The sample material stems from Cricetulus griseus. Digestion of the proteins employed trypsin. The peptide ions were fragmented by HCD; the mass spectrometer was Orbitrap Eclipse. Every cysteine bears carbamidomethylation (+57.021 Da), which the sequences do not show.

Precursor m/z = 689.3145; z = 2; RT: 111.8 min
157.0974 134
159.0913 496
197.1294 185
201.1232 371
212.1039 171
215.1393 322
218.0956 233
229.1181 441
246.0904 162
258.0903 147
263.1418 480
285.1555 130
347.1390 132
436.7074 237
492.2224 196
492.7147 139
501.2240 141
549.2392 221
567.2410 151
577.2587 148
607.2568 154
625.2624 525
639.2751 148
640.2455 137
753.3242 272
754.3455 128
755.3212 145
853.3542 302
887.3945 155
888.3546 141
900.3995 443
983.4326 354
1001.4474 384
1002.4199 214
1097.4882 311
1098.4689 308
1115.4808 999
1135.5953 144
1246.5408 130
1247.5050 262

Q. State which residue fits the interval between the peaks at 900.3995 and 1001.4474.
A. Between the peaks lies a gap of 101.0479, matching threonine (T), for which the residue mass is 101.0477.

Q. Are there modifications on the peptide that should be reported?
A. No.

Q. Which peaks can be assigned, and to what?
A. 159.0913 -> W immonium; 201.1232 -> a2+; 218.0956 -> int. NM-CO; 229.1181 -> b2+; 246.0904 -> int. NM; 263.1418 -> y2+; 347.1390 -> int. TNM; 492.2224 -> b8-H2O++; 492.7147 -> b8-NH3++; 501.2240 -> b8++; 549.2392 -> b9-H2O++; 753.3242 -> b6+; 900.3995 -> b7+; 983.4326 -> b8-H2O+; 1001.4474 -> b8+; 1097.4882 -> b9-H2O+; 1098.4689 -> b9-NH3+; 1115.4808 -> b9+; 1246.5408 -> b10+; 1247.5050 -> y10-NH3+

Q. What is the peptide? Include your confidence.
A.
#1 LDWSHNFTNML, probability 99%

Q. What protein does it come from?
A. Citrate synthase (Cs, A0A9J7F5P3), residues 234 to 244; it is shared, with other genes numbering 1.